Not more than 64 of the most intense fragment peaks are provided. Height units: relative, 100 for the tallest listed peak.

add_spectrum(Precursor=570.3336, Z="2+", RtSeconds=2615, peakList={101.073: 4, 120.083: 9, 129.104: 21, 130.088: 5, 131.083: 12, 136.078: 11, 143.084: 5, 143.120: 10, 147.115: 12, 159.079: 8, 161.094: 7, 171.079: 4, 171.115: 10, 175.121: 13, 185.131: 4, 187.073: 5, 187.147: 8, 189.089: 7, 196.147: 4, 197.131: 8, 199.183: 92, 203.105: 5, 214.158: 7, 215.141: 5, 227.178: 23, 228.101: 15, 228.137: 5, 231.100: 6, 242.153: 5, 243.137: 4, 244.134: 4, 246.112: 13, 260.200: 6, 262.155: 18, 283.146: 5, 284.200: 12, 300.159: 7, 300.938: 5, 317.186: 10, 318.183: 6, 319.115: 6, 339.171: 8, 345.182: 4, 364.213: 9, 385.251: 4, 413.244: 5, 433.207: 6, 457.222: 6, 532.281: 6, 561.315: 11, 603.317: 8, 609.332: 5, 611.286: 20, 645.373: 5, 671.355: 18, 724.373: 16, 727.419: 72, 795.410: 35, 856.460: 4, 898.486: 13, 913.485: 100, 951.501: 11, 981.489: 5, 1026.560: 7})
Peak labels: {"y1 +R": 175.121, "y6": 727.419, "y6²⁺": 364.213, "y7 +E": 856.460, "y8 +G": 913.485, "b2 +LI": 227.178, "b3 +G": 284.200, "b4 +E": 413.244, "a2": 199.183, "a4": 385.251, "int. IG-CO": 143.120, "int. GE-CO": 159.079, "int. IG": 171.115, "int. GE": 187.073, "int. IGE": 300.159}
Suggested sequence: LIGEPNEVLR
Confidence: secure
Close rivals: none
Modified residues: none
Calculated monoisotopic mass: 1138.6346 Da
Intensity explained: 46%
Bonds covered: 4 of 9
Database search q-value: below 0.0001
Organism: Leuconostoc gelidum
Precursor neutral mass: 1138.653 Da
Probable co-eluting peptide: TSGVAISFDSR (2+, m/z 570.30): b2 189.089, b3 246.112, y2 262.155, b4 345.182, y5 611.286, y6 724.373, y7 795.410, y9 951.501

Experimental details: Recorded for this sample: material: bacterial cells; medium: meat simulation medium; time: exponential growth phase. The digestion used trypsin. These are HCD spectra acquired on Q Exactive HF-X.